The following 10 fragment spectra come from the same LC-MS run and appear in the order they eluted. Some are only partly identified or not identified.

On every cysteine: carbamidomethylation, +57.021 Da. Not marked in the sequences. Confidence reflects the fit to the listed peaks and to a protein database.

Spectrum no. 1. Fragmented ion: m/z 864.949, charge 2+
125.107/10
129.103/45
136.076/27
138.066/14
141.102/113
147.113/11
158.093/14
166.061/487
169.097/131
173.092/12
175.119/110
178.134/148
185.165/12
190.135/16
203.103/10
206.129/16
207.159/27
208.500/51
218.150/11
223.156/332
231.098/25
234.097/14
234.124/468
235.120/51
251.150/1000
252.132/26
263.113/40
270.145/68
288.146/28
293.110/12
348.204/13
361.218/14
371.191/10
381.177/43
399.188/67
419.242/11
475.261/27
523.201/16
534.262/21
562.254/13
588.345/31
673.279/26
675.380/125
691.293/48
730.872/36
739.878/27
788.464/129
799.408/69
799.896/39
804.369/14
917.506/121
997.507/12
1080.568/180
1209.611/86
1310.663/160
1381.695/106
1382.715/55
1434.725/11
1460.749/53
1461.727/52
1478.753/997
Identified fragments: 175.12: y1 +R | 361.22: y3 +SV | 475.26: y4 +N | 588.35: y5 +L | 675.38: y6 +S | 788.46: y7 +I | 917.51: y8 +E | 1080.57: y9 +Y | 1209.61: y10 +E | 1310.66: y11 +T | 1381.70: y12 +A | 1478.75: y13 +P | 739.88: y13 2+ | 251.15: b2 +LH | 348.20: b3 +P | 419.24: b4 +A | 158.09: y1-NH3 | 1460.75: y13-H2O | 1461.73: y13-NH3 | 730.87: y13-H2O 2+ | 799.41: y14-H2O 2+ | 799.90: y14-NH3 2+ | 223.16: a2 | 141.10: PA-CO internal | 169.10: PA internal | 173.09: AT internal | 203.10: TE-CO internal | 231.10: TE internal | 235.12: HP internal | 270.15: PAT internal | 399.19: PATE internal | 523.20: TEYE internal | 562.25: PATEY internal | 691.29: PATEYE internal | 136.08: immonium Y
Candidates:
#1 LHPATEYEISLNSVR	99%
Precursor neutral mass: 1727.883 Da | Order not fixed by the main ion series: L1-H2, S13-V14

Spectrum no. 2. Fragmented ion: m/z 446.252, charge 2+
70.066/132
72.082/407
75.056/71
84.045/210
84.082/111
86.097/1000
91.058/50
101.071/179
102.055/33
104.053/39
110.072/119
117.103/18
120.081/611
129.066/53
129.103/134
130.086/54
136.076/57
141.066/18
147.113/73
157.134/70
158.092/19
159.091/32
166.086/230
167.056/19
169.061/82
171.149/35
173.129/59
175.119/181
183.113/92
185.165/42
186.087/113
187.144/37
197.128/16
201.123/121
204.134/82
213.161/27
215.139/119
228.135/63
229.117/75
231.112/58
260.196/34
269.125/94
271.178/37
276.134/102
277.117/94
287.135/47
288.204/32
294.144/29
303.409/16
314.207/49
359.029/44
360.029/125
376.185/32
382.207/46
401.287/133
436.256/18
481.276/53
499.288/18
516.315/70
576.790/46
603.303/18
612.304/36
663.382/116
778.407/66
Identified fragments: 175.12: y1 +R | 288.20: y2 +I | 401.29: y3 +L | 516.32: y4 +D | 663.38: y5 +F | 778.41: y6 +D | 229.12: b2 +LD | 376.19: b3 +F | 158.09: y1-NH3 | 271.18: y2-NH3 | 499.29: y4-NH3 | 201.12: a2 | 86.10: immonium L/I | 120.08: immonium F
Candidates:
#1 LDFDLIR	50%
#2 IDFDIIR	50%
Leucine and isoleucine cannot be told apart here.
Precursor neutral mass: 890.489 Da

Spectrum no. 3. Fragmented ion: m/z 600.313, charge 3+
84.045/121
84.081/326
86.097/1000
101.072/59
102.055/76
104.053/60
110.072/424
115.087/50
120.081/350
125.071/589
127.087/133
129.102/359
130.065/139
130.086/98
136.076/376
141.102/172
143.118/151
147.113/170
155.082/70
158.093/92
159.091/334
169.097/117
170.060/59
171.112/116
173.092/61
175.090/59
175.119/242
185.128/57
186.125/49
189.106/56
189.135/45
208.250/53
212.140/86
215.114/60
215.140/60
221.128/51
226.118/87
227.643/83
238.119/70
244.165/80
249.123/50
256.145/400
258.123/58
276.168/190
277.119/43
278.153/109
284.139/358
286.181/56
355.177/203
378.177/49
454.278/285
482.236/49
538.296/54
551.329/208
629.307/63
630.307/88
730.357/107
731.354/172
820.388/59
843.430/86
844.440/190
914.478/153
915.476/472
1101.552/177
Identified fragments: 147.11: y1 +K | 278.15: y2 +M | 820.39: y8 | 169.10: b2 +AP | 129.10: y1-H2O | 130.09: y1-NH3 | 915.48: y9-H2O | 141.10: a2 | 84.05: immonium E-H2O | 84.08: immonium K-NH3 | 86.10: immonium L/I | 102.06: immonium E | 104.05: immonium M | 110.07: immonium H | 120.08: immonium F
Candidates:
#1 APTALFGHALGAGLEDMK	60%
Precursor neutral mass: 1797.917 Da

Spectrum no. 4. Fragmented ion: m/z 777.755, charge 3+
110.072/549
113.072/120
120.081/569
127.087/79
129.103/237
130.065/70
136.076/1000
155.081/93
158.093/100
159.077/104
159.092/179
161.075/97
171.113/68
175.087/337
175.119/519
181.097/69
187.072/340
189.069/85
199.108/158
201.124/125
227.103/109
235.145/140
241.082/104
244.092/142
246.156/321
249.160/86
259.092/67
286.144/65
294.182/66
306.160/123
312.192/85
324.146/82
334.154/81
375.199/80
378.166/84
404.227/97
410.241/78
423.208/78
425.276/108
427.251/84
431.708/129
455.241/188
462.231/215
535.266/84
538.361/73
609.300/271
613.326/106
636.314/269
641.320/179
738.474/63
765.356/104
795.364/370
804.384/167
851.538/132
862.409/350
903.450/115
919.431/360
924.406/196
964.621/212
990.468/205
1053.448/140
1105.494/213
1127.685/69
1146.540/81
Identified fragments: 175.12: y1 +R | 404.23: y3 +TQ | 535.27: y4 +M | 636.31: y5 +T | 765.36: y6 +E | 862.41: y7 +P | 431.71: y7 2+ | 919.43: y8 +G | 990.47: y9 +A | 1105.49: y10 +D | 851.54: b8 | 964.62: b9 +L | 1127.69: b10 +Y | 158.09: y1-NH3 | 410.24: b4-NH3 | 244.09: DAG internal | 294.18: PTL-H2O internal | 312.19: PTL internal | 378.17: YVD internal | 425.28: PTLL internal | 538.36: PTLLL internal | 136.08: immonium Y
Candidates:
#1 KIGQPTLLLYVDAGPETMTQR	99%
Precursor neutral mass: 2330.243 Da | Order not fixed by the main ion series: K1-L8, T19-Q20
Probably mixed in: AFVHWYVGEGMEEGEFSEAR/3 at m/z 777.34, with 246.16: y2 | 375.20: y3 | 455.24: b4 | 462.23: y4 | 609.30: y5 | 641.32: b5 | 795.36: y7 | 804.38: b6 | 903.45: b7 | 924.41: y8 | 1053.45: y9 | 1146.54: b10

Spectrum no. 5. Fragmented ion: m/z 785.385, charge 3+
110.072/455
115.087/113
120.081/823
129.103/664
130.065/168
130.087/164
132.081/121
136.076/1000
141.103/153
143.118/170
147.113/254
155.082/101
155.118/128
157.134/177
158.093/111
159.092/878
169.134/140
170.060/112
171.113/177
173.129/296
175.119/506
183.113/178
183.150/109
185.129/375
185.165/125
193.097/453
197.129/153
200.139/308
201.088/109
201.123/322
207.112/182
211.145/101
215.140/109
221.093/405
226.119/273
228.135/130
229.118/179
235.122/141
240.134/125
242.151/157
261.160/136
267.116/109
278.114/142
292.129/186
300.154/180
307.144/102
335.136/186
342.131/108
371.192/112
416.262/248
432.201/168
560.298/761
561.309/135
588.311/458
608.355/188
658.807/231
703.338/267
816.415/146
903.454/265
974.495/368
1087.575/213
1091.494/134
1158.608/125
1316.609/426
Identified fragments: 147.11: y1 +K | 560.30: y4 +PCR | 1091.49: y8 | 1316.61: y10 +PQ | 658.81: y10 2+ | 221.09: b2 +GY | 129.10: y1-H2O | 130.09: y1-NH3 | 193.10: a2 | 242.15: GAL internal | 292.13: YGA internal | 335.14: NYG internal | 342.13: EDP internal | 136.08: immonium Y | 159.09: immonium W
Candidates:
#1 GYIWNYGALPQTWEDPCRK	90%
Precursor neutral mass: 2353.133 Da | Order not fixed by the main ion series: G1-Y2, I3-L9, P10-Q11, T12-D15, P16-R18

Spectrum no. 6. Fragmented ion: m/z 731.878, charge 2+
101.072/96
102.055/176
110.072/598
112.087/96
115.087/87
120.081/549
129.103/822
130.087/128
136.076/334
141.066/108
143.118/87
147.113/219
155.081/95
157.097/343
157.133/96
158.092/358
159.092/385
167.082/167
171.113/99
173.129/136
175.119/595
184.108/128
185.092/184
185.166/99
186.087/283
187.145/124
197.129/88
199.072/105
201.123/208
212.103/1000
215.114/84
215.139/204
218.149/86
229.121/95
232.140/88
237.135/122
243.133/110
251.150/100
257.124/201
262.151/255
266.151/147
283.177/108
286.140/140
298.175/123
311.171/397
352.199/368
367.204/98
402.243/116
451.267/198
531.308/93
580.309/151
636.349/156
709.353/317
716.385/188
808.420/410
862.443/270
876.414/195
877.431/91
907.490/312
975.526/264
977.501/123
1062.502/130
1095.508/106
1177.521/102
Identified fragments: 147.11: y1 +K | 218.15: y2 +A | 977.50: y9 | 157.10: b2 +GV | 286.14: b3 +E | 130.09: y1-NH3 | 201.12: y2-NH3 | 580.31: y11-H2O 2+ | 129.10: a2 | 102.06: immonium E
Candidates:
#1 GVESLSDIEMALAK	90%
Precursor neutral mass: 1461.741 Da | Order not fixed by the main ion series: G1-V2, S4-L5, S6-L12
Probably mixed in: TLHVEEVVPNVIEPSFGLGR/3 at m/z 731.38, with 175.12: y1 | 215.14: b2 | 232.14: y2 | 352.20: b3 | 402.24: y4 | 451.27: b4 | 636.35: y6 | 709.35: b6 | 808.42: b7 | 862.44: y8 | 907.49: b8 | 975.53: y9

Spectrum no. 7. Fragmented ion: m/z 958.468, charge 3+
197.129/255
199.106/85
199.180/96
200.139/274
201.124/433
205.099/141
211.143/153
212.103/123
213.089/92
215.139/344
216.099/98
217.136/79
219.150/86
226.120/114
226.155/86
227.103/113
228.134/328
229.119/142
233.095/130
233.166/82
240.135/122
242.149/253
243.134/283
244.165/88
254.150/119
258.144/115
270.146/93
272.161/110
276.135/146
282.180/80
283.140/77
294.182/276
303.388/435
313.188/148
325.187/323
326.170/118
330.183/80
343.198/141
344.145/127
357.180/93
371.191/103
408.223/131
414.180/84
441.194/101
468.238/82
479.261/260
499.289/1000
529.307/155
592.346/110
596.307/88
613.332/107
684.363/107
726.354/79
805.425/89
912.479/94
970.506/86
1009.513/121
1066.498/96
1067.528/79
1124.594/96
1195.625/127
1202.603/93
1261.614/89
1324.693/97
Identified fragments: 294.18: y2 +FK | 408.22: y3 +N | 479.26: y4 +A | 240.14: y4 2+ | 592.35: y5 +L | 1124.59: y10 | 1324.69: y12 +EA | 242.15: b3 +AGL | 343.20: b4 +T | 325.19: b4-H2O
Candidates:
#1 AGLTMTDIDAFEFHEAFSGQILANFK	90%
Precursor neutral mass: 2872.382 Da | Order not fixed by the main ion series: A1-L3, M5-H14, E15-A16, F17-I21, F25-K26

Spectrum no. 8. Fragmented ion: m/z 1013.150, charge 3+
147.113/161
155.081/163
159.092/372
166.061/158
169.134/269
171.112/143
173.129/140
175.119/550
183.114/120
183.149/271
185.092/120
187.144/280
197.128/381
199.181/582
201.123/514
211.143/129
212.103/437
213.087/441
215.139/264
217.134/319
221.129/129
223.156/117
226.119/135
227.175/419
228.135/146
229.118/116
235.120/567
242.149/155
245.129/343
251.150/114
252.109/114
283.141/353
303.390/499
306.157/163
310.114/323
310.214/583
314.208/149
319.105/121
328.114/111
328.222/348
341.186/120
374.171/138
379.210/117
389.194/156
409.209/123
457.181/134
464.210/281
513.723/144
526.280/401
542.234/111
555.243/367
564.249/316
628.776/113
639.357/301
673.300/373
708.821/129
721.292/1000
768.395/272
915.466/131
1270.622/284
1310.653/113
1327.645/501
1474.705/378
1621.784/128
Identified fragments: 175.12: y1 +R | 379.21: y3 +FG | 526.28: y4 +F | 639.36: y5 +I | 768.40: y6 +E | 915.47: y7 +F | 1270.62: y11 | 1327.65: y12 +G | 1474.71: y13 +F | 1621.78: y14 +F | 721.29: b6 | 513.72: b9 2+ +PHA | 564.25: b10 2+ +T | 673.30: b12 2+ +FA | 708.82: b13 2+ +A | 555.24: b10-H2O 2+ | 628.78: b11-H2O 2+ | 306.16: PHA internal | 310.11: HGD internal | 374.17: PFE internal | 457.18: FHGD internal
Candidates:
#1 YTFHGDPHATFAAFFGGSNPFEIFFGR	99%
Precursor neutral mass: 3036.428 Da | Order not fixed by the main ion series: Y1-D6, P7-A9, F11-A12, G17-P20, F25-G26

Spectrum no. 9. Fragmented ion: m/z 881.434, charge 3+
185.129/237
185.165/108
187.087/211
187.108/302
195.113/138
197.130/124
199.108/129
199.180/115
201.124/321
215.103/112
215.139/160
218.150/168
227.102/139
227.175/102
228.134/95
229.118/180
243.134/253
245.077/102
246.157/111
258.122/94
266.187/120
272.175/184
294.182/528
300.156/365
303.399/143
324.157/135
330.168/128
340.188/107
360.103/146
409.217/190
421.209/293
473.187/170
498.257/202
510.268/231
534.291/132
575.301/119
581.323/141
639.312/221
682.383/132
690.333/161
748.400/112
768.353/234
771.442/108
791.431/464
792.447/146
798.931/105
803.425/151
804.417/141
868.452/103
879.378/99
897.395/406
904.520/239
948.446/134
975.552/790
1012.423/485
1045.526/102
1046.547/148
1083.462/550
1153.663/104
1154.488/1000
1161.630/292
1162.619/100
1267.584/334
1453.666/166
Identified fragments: 246.16: y2 +AR | 409.22: y3 +Y | 510.27: y4 +T | 639.31: y5 +E | 768.35: y6 +E | 897.40: y7 +E | 1012.42: y8 +D | 1083.46: y9 +A | 1154.49: y10 +A | 1267.58: y11 +I | 1453.67: y12 +W | 215.10: b2 +DV | 879.38: y7-H2O | 187.11: a2 | 294.18: VPP internal | 300.16: LAD internal | 498.26: PTLAD internal
Candidates:
#1 DVPPVPTLADIAWIAADEEETYAR	99%
Precursor neutral mass: 2641.280 Da | Order not fixed by the main ion series: D1-V2, P3-A12, A23-R24

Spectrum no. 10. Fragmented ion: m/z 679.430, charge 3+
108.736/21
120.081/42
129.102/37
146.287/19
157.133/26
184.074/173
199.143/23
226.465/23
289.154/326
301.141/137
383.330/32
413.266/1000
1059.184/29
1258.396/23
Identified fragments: 129.10: b2 2+ +KK | 413.27: b7 2+
Candidates:
#1 KKVENLIIAVNTLNILIK	60%
Precursor neutral mass: 2035.268 Da

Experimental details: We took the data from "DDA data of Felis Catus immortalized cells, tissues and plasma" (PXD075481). Sample from Felis catus. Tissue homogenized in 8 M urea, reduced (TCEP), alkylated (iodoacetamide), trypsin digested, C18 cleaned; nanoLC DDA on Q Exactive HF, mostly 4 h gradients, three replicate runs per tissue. Digested with trypsin. The instrument was Q Exactive HF, and the fragmentation method was HCD.